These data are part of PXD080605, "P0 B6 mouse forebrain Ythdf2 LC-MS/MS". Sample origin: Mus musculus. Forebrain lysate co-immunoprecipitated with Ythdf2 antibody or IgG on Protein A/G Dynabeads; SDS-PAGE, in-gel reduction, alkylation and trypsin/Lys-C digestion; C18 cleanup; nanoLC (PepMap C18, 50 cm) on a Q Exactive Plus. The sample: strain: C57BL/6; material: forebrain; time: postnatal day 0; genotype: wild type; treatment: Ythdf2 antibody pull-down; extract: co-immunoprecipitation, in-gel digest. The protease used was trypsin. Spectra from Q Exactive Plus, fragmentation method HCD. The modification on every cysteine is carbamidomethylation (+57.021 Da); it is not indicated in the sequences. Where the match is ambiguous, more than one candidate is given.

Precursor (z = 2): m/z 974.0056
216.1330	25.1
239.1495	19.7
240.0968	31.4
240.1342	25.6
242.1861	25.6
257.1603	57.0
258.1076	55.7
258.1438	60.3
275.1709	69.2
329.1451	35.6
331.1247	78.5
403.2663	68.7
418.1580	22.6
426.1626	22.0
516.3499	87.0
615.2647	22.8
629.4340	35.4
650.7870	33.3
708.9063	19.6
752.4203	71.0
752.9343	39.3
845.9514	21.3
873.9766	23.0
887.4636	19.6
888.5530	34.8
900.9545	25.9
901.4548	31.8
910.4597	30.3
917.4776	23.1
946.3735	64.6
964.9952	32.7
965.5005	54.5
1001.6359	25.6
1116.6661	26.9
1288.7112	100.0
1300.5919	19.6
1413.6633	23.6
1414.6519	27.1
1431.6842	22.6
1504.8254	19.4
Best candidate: [+42.0106]-ASGADSKGDDLSTAILKQK
P(correct): 0.99
Modifications: acetylation on the N-terminus | Theoretical neutral mass: 1945.9956 Da | Precursor error: +0.5 ppm | Intensity explained: 80% | Backbone bonds with an ion: 14 of 18 | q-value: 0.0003 | Species: Mus musculus | Residues the ladder does not order: S2-G3, G8-D9, S12-A14
Ions assigned: int(SK) (216.13), b3-H2O (240.10), int(LK) (242.19), y2-H2O (257.16), b3 (258.11), y2-NH3 (258.14), y2 (275.17), b4 (329.15), int(SGAD) (331.12), y3 (403.27), b5-H2O (426.16), y4 (516.35), b13-H2O 2+ (615.26), y5 (629.43), b14-H2O 2+ (650.79), y13 2+ (708.91), y14 2+ (752.42), y8 (888.55), b18 2+ (900.95), b18 2+ 13C (901.45), y18 2+ (917.48), b10 (946.37), p-H2O 2+ (965.00), p-NH3 2+ (965.50), y9 (1001.64), y10 (1116.67), y12 (1288.71)